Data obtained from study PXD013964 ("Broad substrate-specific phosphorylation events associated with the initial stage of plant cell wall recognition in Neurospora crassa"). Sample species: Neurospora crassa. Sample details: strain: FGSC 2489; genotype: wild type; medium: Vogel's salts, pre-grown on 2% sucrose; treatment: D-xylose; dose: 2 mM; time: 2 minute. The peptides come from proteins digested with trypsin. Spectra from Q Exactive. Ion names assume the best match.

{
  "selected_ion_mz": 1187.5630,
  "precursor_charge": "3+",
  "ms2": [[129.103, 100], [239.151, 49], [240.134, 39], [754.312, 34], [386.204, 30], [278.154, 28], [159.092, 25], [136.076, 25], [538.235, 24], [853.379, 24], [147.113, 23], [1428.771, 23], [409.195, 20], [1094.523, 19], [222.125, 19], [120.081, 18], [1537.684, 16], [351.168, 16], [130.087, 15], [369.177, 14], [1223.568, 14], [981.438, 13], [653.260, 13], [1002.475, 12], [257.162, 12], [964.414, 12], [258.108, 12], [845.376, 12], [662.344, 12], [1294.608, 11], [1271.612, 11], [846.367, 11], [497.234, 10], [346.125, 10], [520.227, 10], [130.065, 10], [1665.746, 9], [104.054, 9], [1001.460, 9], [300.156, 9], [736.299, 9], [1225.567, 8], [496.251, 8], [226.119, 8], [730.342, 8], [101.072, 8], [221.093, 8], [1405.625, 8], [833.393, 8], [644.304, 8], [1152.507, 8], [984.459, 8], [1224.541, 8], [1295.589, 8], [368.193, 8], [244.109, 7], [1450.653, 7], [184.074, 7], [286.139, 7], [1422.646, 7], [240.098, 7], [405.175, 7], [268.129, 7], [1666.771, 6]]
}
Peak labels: 147.113 is y1; 278.154 is y2; 409.195 is y3; 538.235 is y4; 653.260 is y5; 754.312 is y6; 853.379 is y7; 981.438 is y8; 1094.523 is y9; 1223.568 is y10; 1294.608 is y11; 1422.646 is y12; 1537.684 is y13; 833.393 is y14++; 257.162 is b2; 386.204 is b3; 129.103 is y1-H2O; 130.087 is y1-NH3; 520.227 is y4-H2O; 736.299 is y6-H2O; 964.414 is y8-NH3; 1405.625 is y12-NH3; 239.151 is b2-H2O; 240.134 is b2-NH3; 120.081 is b2-H2O++; 368.193 is b3-H2O; 369.177 is b3-NH3; 496.251 is b4-H2O; 497.234 is b4-NH3; 644.304 is b5-NH3; 845.376 is b7-H2O; 846.367 is b7-NH3; 1001.460 is b9-H2O; 101.072 is a1; 221.093 is int(GY); 240.098 is int(EQ-H2O); 244.109 is int(GW); 258.108 is int(EQ); 300.156 is int(IDA); 346.125 is int(TDE); 405.175 is int(EQF); 104.054 is imm(M); 136.076 is imm(Y); 159.092 is imm(W)
Putative peptide: QKEQFSDGVGYGWIDALKDQAELQVTDEMMK picked at isotope +1 (85%)
PTMs: none
Formula: C155H239N39O53S2
Theoretical neutral mass: 3558.6647 Da
Share of listed intensity explained: 79%
Bond coverage: 16 of 30
Protein: asparagine synthase (glutamine-hydrolyzing) (NCU04303, Q1K728)
Location: 486-516
Observed mass: 3559.667 Da (M+1 peak)
Order taken from the database: Q1-K2, Q4-L17